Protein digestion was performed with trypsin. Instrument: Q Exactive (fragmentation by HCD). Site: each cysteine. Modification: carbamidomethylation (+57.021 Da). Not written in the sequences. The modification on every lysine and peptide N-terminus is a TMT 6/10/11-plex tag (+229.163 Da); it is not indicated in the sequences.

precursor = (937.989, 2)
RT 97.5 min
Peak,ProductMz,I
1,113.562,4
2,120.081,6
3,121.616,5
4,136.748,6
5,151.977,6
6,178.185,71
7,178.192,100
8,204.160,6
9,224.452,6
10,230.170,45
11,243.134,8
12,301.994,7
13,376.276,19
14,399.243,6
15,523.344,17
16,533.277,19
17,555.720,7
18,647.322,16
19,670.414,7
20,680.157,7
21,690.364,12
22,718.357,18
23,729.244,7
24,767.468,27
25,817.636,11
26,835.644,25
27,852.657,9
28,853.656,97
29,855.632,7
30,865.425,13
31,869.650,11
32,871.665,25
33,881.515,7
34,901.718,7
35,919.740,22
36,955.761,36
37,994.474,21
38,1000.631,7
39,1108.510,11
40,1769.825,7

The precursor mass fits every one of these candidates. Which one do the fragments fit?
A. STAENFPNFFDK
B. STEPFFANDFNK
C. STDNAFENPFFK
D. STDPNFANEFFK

Candidate C: STDNAFENPFFK. Matched b and y ions per candidate: 1 for A, 1 for B, 11 for C and 4 for D.

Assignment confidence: high, 99%
Fragment ions:
mz,ion
376.276,y1
523.344,y2
670.414,y3
767.468,y4
881.515,y5
533.277,b3
647.322,b4
718.357,b5
865.425,b6
994.474,b7
1108.510,b8
690.364,a5
120.081,imm F
230.170,tag ion